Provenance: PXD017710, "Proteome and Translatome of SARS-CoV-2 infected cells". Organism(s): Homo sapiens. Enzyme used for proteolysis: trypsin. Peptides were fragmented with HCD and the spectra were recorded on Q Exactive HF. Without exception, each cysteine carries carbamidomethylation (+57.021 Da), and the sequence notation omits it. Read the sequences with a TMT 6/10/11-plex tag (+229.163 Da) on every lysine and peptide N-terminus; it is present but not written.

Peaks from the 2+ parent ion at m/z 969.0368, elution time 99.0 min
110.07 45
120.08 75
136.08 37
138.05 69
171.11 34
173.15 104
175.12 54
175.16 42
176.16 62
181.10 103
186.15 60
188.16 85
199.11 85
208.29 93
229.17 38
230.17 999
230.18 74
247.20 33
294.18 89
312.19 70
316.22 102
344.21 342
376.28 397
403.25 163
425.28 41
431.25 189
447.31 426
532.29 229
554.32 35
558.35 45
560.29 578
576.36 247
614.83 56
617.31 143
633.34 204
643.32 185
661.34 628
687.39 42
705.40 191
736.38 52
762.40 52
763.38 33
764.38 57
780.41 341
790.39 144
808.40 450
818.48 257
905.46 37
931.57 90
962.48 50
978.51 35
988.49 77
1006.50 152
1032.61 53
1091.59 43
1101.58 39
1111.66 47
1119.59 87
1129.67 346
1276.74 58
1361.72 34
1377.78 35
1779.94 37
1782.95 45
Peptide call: NSETFPTILEEAK
ID confidence: very high
Modifications: only the fixed ones; Calculated monoisotopic mass: 1936.0559 Da; Intensity explained: 86%; Bond coverage: 12 of 12; From protein: Protein diaphanous homolog 1 (DIAPH1, O60610); Residues: 1253-1265; Species: Homo sapiens
Peak labels: 230.17 whole tag, 661.34 b4, 560.29 b3, 808.40 b5, 447.31 y2, 376.28 y1, 1129.67 y8, 344.21 b1, 780.41 a5, 818.48 y5, 576.36 y3, 532.29 a3, 633.34 a4, 705.40 y4, 431.25 b2, 643.32 b4-H2O, 403.25 a2, 1006.50 b7, 790.39 b5-H2O, 181.10 int. PT-H2O, 316.22 a1, 931.57 y6, 294.18 int. PTI-H2O, 1119.59 b8, 199.11 int. PT, 988.49 b7-H2O, 120.08 immonium F, 312.19 int. PTI, 1276.74 y9, 1032.61 y7, 1111.66 y8-H2O, 558.35 y3-H2O, 1091.59 a8, 687.39 y4-H2O, 425.28 int. PTIL, 1101.58 b8-H2O, 905.46 b6, 554.32 int. PTILE, 1377.78 y10, 978.51 a7, 171.11 int. PT-CO, 1361.72 b10